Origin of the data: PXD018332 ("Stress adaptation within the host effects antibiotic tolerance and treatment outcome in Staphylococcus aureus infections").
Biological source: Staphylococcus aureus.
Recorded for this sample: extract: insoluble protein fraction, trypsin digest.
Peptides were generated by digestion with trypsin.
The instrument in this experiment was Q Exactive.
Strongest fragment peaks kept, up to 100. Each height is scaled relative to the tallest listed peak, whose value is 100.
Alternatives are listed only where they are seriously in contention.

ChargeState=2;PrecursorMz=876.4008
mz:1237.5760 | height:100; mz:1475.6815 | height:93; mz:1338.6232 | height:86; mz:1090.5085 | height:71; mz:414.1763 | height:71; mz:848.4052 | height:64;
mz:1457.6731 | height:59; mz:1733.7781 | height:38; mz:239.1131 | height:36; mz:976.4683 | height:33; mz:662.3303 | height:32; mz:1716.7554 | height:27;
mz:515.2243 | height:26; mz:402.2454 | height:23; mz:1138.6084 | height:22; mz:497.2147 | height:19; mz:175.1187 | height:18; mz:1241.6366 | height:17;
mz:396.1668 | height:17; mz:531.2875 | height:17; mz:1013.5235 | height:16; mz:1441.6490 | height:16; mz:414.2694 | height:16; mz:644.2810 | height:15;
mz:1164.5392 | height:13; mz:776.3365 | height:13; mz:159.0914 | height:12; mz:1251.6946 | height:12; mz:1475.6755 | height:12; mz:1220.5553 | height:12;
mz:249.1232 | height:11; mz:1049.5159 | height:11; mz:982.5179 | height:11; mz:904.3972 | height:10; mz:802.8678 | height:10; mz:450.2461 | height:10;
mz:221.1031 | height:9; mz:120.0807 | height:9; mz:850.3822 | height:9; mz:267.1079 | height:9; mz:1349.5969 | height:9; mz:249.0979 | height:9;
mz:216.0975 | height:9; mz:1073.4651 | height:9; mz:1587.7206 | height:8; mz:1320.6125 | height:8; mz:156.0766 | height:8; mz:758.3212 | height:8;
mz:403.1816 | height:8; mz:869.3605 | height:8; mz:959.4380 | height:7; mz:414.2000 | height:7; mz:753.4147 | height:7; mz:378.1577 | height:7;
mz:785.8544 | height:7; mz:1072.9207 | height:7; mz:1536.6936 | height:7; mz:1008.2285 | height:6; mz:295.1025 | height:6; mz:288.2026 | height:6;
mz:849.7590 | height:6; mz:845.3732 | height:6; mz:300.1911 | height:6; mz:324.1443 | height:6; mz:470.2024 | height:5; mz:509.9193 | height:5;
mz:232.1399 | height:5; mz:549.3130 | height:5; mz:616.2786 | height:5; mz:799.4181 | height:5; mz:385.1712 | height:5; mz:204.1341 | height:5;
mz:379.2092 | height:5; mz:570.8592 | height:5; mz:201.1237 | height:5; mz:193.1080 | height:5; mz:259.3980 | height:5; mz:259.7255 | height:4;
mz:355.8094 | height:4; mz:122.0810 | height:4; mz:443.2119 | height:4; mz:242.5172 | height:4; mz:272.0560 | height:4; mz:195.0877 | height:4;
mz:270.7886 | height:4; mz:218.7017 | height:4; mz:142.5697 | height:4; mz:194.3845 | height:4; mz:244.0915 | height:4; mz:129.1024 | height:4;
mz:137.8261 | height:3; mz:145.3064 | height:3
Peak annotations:
- immonium F, 120.0807
- immonium W, 159.0914
- y1, 175.1187
- int. EN-CO, 216.0975
- int. HT-H2O, 221.1031
- int. HT, 239.1131
- int. EN, 244.0915
- int. EH-H2O, 249.0979
- a2, 249.1232
- int. EH, 267.1079
- y2, 288.2026
- b3-H2O, 396.1668
- y3, 402.2454
- b3, 414.1763
- b4-H2O, 497.2147
- b4, 515.2243
- y4, 531.2875
- b5-H2O, 644.2810
- y5, 662.3303
- b6-H2O, 758.3212
- b6, 776.3365
- y12^2, 802.8678
- y6, 848.4052
- b7, 904.3972
- y7-NH3, 959.4380
- y7, 976.4683
- y8, 1090.5085
- y9-NH3, 1220.5553
- y9, 1237.5760
- y10-H2O, 1320.6125
- y10, 1338.6232
- y11-H2O, 1457.6731
- y11, 1475.6815
Rank 1: FEHTFNQWMENIR
Conf.: 99%
Modified residues: none; Elemental formula: C79H110N22O22S; Error: -0.9 ppm; Share of listed intensity explained: 66%; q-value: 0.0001; Taxon: Staphylococcus aureus; Order not fixed by the main ion series: none